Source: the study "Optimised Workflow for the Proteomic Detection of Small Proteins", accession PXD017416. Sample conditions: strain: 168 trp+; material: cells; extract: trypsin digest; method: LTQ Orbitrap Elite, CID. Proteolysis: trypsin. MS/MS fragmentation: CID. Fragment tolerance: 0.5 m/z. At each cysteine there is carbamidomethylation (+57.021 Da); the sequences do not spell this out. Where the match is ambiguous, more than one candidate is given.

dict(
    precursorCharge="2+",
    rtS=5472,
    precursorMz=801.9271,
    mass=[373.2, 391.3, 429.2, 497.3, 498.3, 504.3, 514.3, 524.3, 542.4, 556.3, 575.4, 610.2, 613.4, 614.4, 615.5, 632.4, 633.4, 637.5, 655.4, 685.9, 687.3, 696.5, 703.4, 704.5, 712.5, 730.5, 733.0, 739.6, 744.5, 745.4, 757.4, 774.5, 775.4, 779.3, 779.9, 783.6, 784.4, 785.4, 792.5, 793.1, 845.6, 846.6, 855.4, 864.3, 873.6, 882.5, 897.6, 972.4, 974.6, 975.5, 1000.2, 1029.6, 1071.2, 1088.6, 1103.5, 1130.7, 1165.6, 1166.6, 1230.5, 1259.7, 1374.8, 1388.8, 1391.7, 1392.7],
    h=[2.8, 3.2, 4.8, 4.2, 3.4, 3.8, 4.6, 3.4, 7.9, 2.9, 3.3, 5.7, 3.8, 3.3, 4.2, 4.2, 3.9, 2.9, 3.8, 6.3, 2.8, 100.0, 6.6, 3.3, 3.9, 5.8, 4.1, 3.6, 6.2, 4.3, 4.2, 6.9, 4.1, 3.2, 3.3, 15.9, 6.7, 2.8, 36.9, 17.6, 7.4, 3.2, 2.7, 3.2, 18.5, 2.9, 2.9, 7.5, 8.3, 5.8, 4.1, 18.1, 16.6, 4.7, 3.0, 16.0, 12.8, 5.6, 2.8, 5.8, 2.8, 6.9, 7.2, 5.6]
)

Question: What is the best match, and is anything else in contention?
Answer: ITEETGVEEELILK
Conf.: 0.99

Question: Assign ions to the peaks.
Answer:
- 373.2: y3
- 615.5: y5
- 744.5: y6
- 873.6: y7
- 1029.6: y9
- 1130.7: y10
- 1259.7: y11
- 1388.8: y12
- 730.5: b7
- 1230.5: b11
- 556.3: b5-H2O
- 613.4: b6-H2O
- 712.5: b7-H2O
- 792.5: precursor-H2O²⁺

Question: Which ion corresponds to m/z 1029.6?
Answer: Peak at m/z 1029.6, assigned y9: the last 9 residues (GVEEELILK), charge 1+.

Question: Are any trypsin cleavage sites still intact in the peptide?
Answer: There are none.

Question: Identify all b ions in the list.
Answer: b7 and b11.

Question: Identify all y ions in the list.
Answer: y3, y5, y6, y7, y9, y10, y11 and y12.